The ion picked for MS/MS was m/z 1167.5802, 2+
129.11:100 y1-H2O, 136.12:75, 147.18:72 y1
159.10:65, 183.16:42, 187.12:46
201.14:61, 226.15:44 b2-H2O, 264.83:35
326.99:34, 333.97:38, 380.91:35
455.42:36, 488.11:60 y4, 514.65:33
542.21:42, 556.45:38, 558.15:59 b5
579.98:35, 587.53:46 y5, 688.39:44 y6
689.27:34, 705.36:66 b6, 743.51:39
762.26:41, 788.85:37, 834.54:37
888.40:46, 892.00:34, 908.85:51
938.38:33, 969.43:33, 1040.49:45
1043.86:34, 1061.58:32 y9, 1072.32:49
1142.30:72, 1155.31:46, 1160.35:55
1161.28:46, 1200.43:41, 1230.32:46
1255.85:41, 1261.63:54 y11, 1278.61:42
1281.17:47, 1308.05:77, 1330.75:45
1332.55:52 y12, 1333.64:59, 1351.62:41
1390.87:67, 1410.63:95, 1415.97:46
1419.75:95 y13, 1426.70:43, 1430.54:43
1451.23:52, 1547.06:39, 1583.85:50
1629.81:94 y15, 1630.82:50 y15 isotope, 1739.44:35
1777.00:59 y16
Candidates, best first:
1. WGGQEFPLSALSEEDTVLDLK	0.99
Molecular formula: C105H160N24O36 | Calculated monoisotopic mass: 2333.1427 Da | Precursor mass error: +1.3 ppm | Intensity explained: 29% | Bond coverage: 10 of 20 | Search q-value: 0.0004 | Organism: Xenopus laevis | Precursor neutral mass: 2333.146 Da | Residues whose order the peaks leave open: W1-E5, P7-L8, L11-S12, E13-D15, L18-L20

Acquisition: The material is from Xenopus laevis. Conditions of this sample: material: egg extract; extract: biotinylated H3.3 N-terminal tail peptide pull-down, streptavidin beads. Proteolysis was carried out with trypsin. How were the spectra acquired? On Orbitrap Fusion, using HCD. Low-resolution MS/MS; allow 0.5 m/z on fragment masses.